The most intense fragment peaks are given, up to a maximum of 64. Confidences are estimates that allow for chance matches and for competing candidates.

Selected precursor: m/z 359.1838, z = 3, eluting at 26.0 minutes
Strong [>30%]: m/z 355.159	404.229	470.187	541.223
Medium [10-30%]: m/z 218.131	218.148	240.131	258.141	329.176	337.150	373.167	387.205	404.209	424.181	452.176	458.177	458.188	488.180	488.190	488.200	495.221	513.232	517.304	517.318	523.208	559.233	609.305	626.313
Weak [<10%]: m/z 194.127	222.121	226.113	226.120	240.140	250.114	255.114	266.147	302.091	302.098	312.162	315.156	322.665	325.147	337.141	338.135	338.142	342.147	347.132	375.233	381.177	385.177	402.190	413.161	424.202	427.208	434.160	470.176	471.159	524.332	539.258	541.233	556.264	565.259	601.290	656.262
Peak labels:
218.148	y2 +AK
404.229	y3 +W
517.318	y4 +L
258.141	b2 +EK
373.167	b3 +D
488.200	b4 +D
559.233	b5 +A
387.205	y3-NH3
240.131	b2-H2O
355.159	b3-H2O
470.187	b4-H2O
541.223	b5-H2O
302.098	int. DDA
Call: EKDDALWAK (prob. 99%)
Calculated mass: 1074.5346 Da
Intensity explained: 44%
Backbone bonds with an ion: 6 of 8
Organism: Candidatus Lokiarchaeum

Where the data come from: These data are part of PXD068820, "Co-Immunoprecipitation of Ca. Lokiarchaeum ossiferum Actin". Origin (species): Candidatus Lokiarchaeum ossiferum. Recorded for this sample: material: formaldehyde-crosslinked cell lysate; treatment: anti-Lokiactin antibody pull-down; extract: immunoprecipitation, on-bead digest. The proteins had been digested by trypsin. The mass spectrometer was timsTOF HT.